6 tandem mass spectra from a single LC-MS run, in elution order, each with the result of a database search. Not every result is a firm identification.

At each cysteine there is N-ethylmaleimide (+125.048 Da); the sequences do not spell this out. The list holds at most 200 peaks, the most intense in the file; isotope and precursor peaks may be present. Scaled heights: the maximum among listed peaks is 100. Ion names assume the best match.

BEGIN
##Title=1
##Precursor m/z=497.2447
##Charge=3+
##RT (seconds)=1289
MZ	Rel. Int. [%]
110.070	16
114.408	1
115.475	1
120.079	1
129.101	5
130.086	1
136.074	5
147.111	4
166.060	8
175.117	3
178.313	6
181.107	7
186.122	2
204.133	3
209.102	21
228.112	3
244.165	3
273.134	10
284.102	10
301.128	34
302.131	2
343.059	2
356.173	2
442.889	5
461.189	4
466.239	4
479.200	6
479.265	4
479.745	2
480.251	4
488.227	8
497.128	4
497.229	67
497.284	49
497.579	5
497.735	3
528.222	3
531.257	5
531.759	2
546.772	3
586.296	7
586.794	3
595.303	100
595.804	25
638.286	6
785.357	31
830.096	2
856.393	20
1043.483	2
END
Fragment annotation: none
Candidate: none found

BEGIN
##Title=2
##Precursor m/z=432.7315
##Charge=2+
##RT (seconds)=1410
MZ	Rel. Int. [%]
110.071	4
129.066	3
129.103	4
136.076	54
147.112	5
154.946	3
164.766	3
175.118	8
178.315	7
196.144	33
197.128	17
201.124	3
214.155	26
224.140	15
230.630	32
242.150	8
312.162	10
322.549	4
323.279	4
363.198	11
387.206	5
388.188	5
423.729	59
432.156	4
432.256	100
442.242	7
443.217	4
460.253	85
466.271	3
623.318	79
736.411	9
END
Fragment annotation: 175.12 (y1 +R); 363.20 (y3 +TS); 460.25 (y4 +P); 230.63 (y4^2); 623.32 (y5 +Y); 312.16 (y5^2); 736.41 (y6 +I); 242.15 (b2 +QI); 442.24 (y4-H2O); 443.22 (y4-NH3); 224.14 (b2-H2O); 387.21 (b3-H2O); 388.19 (b3-NH3); 214.16 (a2); 423.73 (p-H2O^2); 136.08 (Y immonium)
Candidate: QIYPTSR
Reliability: very likely, 85%

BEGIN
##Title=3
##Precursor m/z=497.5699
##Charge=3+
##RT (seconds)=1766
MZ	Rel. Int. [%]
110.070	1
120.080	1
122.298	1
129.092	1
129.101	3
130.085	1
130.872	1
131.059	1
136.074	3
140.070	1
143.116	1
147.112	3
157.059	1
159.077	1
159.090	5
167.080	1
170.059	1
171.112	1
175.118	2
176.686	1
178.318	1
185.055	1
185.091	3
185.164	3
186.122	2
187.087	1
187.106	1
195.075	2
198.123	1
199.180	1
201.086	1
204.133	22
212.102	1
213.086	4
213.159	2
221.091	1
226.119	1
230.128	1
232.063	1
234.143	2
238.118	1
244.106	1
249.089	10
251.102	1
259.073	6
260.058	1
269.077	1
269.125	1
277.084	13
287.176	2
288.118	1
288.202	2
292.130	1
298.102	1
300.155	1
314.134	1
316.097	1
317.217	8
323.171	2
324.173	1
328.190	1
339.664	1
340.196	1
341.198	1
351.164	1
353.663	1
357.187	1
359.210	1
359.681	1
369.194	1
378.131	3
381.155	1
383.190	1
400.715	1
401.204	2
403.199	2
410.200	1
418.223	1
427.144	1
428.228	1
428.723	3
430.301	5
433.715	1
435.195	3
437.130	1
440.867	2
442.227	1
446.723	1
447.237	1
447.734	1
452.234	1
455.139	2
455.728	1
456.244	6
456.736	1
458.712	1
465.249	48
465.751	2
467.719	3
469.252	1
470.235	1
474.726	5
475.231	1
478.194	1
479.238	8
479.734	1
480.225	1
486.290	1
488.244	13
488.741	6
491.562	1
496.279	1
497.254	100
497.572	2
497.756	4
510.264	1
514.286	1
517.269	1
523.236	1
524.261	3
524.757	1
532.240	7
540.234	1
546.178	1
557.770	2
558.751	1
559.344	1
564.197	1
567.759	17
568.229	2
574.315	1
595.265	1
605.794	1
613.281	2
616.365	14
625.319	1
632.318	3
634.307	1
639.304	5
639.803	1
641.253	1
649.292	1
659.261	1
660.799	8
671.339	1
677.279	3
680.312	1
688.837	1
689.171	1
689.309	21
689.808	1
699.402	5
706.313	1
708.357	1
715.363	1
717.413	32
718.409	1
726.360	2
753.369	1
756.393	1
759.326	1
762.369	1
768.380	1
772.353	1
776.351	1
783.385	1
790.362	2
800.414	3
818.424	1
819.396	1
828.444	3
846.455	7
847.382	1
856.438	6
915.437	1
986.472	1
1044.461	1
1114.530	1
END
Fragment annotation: 175.12 (y1 +R); 359.68 (y7^2); 403.20 (y8^2 +S); 467.72 (y9^2 +E); 532.24 (y10^2 +E); 567.76 (y11^2 +A); 660.80 (y12^2 +W); 440.87 (y12^3); 689.31 (y13^2 +G); 171.11 (b2 +LG); 357.19 (b3 +W); 428.23 (b4 +A); 458.71 (y9-H2O^2); 523.24 (y10-H2O^2); 558.75 (y11-H2O^2); 143.12 (a2); 491.56 (p-H2O^3); 497.57 (p^3); 159.09 (W immonium); 689.81 (y13^2 isotope)
Candidate: LGWAEESGSEGGRR
Reliability: near certain, 98%

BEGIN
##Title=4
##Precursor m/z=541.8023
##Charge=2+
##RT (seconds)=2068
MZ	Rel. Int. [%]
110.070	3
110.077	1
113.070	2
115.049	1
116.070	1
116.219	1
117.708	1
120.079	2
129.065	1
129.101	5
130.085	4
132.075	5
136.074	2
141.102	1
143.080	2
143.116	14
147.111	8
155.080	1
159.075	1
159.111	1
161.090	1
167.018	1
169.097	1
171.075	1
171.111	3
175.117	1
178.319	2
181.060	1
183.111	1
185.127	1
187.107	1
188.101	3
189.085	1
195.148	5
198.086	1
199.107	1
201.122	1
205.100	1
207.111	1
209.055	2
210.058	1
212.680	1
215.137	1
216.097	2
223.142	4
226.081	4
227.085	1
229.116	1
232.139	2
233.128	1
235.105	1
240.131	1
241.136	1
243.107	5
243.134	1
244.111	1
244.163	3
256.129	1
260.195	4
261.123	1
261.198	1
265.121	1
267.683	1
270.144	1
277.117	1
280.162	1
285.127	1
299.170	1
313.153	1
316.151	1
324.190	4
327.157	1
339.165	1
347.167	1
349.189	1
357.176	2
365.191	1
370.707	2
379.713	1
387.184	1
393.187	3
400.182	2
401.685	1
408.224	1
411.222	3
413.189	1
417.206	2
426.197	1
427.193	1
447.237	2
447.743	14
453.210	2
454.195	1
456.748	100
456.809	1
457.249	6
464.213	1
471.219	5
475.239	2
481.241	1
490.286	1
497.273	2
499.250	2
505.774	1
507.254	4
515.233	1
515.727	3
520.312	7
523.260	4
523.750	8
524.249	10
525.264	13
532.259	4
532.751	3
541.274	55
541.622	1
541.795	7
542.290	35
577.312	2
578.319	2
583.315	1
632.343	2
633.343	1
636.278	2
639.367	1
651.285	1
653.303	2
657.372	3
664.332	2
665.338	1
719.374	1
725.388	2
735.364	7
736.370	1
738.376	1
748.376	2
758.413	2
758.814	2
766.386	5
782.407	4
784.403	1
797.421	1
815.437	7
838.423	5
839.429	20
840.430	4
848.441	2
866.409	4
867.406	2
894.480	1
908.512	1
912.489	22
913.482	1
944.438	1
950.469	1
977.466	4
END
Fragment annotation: 147.11 (y1 +K); 260.20 (y2 +L); 520.31 (y4 +PY); 657.37 (y5 +H); 758.41 (y6 +T); 379.71 (y6^2); 815.44 (y7 +G); 408.22 (y7^2); 912.49 (y8 +P); 456.75 (y8^2); 171.11 (b2 +GL); 129.10 (y1-H2O); 130.09 (y1-NH3); 370.71 (y6-H2O^2); 797.42 (y7-H2O); 894.48 (y8-H2O); 447.74 (y8-H2O^2); 143.12 (a2); 155.08 (internal PG); 159.08 (internal GT); 233.13 (internal PY-CO); 256.13 (internal PGT); 261.12 (internal PY); 393.19 (internal PGTH); 653.30 (internal PGTHPY); 110.07 (H immonium); 136.07 (Y immonium); 261.20 (y2 isotope); 457.25 (y8^2 isotope)
Candidate: GLPGTHPYLK
Reliability: very likely, 95%

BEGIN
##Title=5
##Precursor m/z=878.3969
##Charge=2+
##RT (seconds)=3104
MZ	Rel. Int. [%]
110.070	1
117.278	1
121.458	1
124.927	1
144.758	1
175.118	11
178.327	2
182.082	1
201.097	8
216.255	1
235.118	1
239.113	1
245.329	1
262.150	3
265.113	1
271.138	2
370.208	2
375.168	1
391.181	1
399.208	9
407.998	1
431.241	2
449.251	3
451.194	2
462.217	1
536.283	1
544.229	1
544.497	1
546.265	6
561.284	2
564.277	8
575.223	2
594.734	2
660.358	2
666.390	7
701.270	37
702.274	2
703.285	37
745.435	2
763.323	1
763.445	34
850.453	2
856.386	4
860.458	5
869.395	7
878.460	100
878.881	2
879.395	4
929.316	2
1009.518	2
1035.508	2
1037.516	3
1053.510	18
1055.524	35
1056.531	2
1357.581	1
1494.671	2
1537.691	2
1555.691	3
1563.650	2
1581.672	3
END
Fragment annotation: none
Candidate: unassigned

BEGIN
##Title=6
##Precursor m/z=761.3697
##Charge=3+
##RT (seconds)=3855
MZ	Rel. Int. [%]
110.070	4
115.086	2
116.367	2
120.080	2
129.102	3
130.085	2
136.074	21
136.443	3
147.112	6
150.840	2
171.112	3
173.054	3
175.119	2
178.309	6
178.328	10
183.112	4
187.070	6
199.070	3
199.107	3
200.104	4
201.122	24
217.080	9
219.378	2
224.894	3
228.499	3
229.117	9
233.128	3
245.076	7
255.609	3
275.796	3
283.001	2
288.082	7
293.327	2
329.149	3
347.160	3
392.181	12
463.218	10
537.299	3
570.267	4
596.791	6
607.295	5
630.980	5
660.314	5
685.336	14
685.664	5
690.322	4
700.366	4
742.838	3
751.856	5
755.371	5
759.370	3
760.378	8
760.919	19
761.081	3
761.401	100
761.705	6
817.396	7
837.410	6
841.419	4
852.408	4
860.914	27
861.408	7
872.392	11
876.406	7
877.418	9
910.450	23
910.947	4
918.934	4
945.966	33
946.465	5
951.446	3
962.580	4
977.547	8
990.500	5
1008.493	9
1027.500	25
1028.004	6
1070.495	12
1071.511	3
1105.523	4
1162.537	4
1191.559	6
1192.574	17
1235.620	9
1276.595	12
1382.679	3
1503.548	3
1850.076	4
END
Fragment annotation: none
Candidate: no confident match

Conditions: Species listed for the study: Yarrowia lipolytica and Rhodotorula toruloides. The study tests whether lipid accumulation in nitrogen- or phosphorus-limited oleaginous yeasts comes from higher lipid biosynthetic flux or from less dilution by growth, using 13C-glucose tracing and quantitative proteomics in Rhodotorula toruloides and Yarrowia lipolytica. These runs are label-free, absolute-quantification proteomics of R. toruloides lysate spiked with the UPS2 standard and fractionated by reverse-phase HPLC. Experimental condition: strain: IFO0880; material: cells; method: label-free data-dependent acquisition, Orbitrap Fusion Lumos. The protein sample was treated with trypsin for digestion. The fragments were produced by HCD.